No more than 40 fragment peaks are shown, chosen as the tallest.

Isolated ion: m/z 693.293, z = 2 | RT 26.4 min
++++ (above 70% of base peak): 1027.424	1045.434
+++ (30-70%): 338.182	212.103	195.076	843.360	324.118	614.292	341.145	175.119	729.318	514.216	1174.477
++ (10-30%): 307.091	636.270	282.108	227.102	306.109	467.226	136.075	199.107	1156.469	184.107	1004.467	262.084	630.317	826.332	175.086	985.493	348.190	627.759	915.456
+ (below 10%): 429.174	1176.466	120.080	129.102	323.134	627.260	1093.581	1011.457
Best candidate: NPEW(ox)NDFEYR
ID confidence: probable
Modified residues: oxidation on W4; Formula: C62H80N16O21; Monoisotopic mass: 1384.5684 Da; Matched intensity: 83%; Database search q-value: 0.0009; Protein: NAD(P)H-quinone oxidoreductase subunit H, chloroplastic (ndhH, P56753); Protein positions: 300-309; Taxon: Arabidopsis thaliana; Measured neutral mass: 1384.571 Da
Fragment ions: y7-H2O at 1027.424 | y7 at 1045.434 | y2 at 338.182 | b2 at 212.103 | b2-NH3 at 195.076 | y6 at 843.360 | b3-NH3 at 324.118 | y4 at 614.292 | b3 at 341.145 | y1 at 175.119 | y5 at 729.318 | y7-H2O++ at 514.216 | y8 at 1174.477 | y9++ at 636.270 | internal-PE at 227.102 | y3 at 467.226 | imm. Y at 136.075 | internal-PE-CO at 199.107 | y8-H2O at 1156.469 | a2 at 184.107 | y6-NH3 at 826.332 | y9-NH3++ at 627.759 | internal-PEW(ox) at 429.174 | imm. F at 120.080 | b3-H2O at 323.134 | y9-H2O++ at 627.260

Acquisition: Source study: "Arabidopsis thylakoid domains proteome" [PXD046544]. Source species: Arabidopsis thaliana. Thylakoids from rosettes solubilised with digitonin, fractions pelleted by differential centrifugation; short SDS-PAGE, in-gel trypsin digestion; C18 nanoLC 60 min gradient, Q Exactive HF data-dependent MS/MS, iRT peptides spiked. Proteolytic enzyme: trypsin. These are HCD spectra.